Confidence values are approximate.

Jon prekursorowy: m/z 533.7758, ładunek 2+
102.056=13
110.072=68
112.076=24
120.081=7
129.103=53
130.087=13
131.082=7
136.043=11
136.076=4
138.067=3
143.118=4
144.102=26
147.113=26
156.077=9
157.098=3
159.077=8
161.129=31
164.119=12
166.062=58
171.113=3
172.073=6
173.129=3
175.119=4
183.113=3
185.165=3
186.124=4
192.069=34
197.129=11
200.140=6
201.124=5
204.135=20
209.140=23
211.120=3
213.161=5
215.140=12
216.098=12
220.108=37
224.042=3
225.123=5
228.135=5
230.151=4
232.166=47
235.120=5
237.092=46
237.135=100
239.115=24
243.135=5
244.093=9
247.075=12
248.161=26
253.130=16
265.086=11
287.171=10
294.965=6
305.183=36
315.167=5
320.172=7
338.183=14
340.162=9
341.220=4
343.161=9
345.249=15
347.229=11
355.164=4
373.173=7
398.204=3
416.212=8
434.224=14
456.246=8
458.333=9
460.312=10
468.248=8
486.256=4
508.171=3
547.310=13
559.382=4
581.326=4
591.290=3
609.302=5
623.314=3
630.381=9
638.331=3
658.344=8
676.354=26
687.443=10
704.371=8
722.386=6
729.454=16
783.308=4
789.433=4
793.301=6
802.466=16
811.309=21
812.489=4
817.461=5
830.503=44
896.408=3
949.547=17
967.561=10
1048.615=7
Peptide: M[+31.9898]TDGAVLVTK
Est. probability: 0.70
Also possible: none
Measured neutral mass: 1065.537 Da
Peaks accounted for: 147.113 is y1, 248.161 is y2, 347.229 is y3, 460.312 is y4, 559.382 is y5, 687.443 is y7, 802.466 is y8, 265.086 is b2, 508.171 is b5, 129.103 is y1-H2O, 130.087 is y1-NH3, 230.151 is y2-H2O, 247.075 is b2-H2O, 136.043 is a1, 237.092 is a2

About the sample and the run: Sample species: Bacillus subtilis subsp. subtilis str. 168. Protein digestion was performed with trypsin. The mass spectrometer was Q Exactive.